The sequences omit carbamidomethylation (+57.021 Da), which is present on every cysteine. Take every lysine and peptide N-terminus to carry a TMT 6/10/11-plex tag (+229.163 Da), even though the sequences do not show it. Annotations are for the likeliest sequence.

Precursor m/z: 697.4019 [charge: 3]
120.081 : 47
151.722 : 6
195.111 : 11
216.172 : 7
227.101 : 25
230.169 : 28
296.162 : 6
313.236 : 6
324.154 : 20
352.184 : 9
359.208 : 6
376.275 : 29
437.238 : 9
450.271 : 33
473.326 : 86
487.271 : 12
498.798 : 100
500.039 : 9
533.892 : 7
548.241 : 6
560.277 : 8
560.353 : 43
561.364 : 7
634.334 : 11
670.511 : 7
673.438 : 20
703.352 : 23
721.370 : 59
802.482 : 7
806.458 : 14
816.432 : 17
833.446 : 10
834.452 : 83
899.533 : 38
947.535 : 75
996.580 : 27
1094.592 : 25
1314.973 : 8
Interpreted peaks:
376.275  y1+
473.326  y2+
560.353  y3+
673.438  y4+
802.482  y5+
899.533  y6+
450.271  y6++
996.580  y7+
498.798  y7++
359.208  b1+
487.271  b2+
634.334  b3+
721.370  b4+
834.452  b5+
947.535  b6+
1094.592  b7+
703.352  b4-H2O+
816.432  b5-H2O+
806.458  a5+
195.111  internal PP
227.101  internal PE
324.154  internal PPE
437.238  internal PPEL
120.081  immonium F
230.169  intact tag
Top candidate: EQFSILFPPELSPK
Confidence: 99%
Other contenders: none
Mods: only the fixed ones
Elemental formula: C94[13C]8H158N18[15N]2O26
Monoisotopic mass: 2089.1865 Da
Bonds covered: 13 of 13
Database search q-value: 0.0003
Source protein: Iron-responsive element-binding protein 2 (IREB2, Q5ZLQ4)
Location: 910-923
Organism: Gallus gallus
Neutral mass: 2089.184 Da

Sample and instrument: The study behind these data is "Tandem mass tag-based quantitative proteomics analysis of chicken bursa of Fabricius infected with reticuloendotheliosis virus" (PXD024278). The sample material stems from Gallus gallus. Bursa ground in liquid nitrogen, TCA/acetone precipitation, SDS lysis, trypsin digestion, TMT labelling and pooling, high-pH reversed-phase fractionation into 6 fractions; nanoLC (EASY-nLC 1000) Q Exactive Plus DDA. Conditions of this sample: strain: specific-pathogen-free chicken; material: bursa of Fabricius; fraction: 8. Proteins were digested with trypsin. Instrument used: Q Exactive Plus. Fragmentation used: HCD.